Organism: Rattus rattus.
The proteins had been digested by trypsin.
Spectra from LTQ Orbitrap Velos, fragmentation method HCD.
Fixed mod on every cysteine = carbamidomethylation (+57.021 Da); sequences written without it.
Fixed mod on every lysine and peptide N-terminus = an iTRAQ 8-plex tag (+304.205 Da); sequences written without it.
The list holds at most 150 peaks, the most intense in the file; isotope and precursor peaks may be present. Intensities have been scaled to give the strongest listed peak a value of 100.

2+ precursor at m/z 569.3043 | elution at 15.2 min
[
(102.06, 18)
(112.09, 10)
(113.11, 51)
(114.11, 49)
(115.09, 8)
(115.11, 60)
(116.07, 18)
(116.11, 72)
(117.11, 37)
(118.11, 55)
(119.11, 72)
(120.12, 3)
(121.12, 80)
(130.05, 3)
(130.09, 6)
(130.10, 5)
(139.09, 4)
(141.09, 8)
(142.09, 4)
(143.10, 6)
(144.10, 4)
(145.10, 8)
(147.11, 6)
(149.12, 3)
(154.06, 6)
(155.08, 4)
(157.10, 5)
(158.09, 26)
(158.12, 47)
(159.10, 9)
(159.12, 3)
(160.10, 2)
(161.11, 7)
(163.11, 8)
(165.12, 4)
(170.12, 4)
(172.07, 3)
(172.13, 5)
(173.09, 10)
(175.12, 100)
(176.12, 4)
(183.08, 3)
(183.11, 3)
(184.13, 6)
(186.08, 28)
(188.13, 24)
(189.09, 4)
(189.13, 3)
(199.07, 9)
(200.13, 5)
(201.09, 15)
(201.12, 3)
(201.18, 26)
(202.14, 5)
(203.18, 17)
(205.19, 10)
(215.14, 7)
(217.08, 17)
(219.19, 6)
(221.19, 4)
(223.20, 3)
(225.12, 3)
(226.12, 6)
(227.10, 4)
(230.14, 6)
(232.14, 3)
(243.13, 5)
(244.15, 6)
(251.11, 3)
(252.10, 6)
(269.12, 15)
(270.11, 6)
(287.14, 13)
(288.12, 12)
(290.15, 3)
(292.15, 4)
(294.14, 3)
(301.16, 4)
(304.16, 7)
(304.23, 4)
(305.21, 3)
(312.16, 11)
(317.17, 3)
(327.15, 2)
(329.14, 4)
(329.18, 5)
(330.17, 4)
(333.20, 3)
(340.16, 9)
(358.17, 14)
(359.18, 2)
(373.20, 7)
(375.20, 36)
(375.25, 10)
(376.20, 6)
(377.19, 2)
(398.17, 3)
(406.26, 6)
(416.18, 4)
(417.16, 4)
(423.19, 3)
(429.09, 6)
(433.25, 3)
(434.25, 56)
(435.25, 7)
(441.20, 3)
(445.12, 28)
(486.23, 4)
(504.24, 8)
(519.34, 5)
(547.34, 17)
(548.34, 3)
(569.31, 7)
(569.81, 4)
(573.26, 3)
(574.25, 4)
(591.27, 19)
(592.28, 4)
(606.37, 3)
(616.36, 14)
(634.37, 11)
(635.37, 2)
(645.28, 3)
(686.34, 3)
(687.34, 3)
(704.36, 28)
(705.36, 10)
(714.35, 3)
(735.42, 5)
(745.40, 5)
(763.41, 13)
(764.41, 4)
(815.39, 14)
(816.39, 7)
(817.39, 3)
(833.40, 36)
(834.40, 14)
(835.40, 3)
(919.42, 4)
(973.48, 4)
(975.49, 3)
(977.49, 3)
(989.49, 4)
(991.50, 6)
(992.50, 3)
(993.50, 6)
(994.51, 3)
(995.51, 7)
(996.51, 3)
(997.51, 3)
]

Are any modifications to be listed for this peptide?
No, none.

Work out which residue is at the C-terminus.
Arginine, symbol R.

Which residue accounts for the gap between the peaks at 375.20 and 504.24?
Subtraction gives 129.04, which matches the residue mass of glutamate (E) (129.04).

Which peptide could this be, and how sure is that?
ELSEAER
Posterior probability: 0.99

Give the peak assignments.
102.06  E immonium
112.09  R-NH3 immonium
113.11  reporter
114.11  reporter
115.11  reporter
116.11  reporter
117.11  reporter
118.11  reporter
119.11  reporter
120.12  reporter
121.12  reporter
158.09  y1-NH3
175.12  y1
176.12  y1 iso1
270.11  int. SEA-H2O
287.14  y2-NH3
288.12  int. SEA
304.16  y2
305.21  tag ion
312.16  int. LSE-H2O
330.17  int. LSE
358.17  y3-NH3
359.18  y3-NH3 iso1
375.20  y3
376.20  y3 iso1
406.26  a1
417.16  int. SEAE
434.25  b1
435.25  b1 iso1
486.23  y4-H2O
504.24  y4
519.34  a2
547.34  b2
548.34  b2 iso1
569.31  parent^2+
569.81  parent^2+ iso1
573.26  y5-H2O
574.25  y5-NH3
591.27  y5
592.28  y5 iso1
606.37  a3
616.36  b3-H2O
634.37  b3
635.37  b3 iso1
686.34  y6-H2O
687.34  y6-NH3
704.36  y6
705.36  y6 iso1
735.42  a4
745.40  b4-H2O
763.41  b4
764.41  b4 iso1

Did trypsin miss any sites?
No missed cleavages.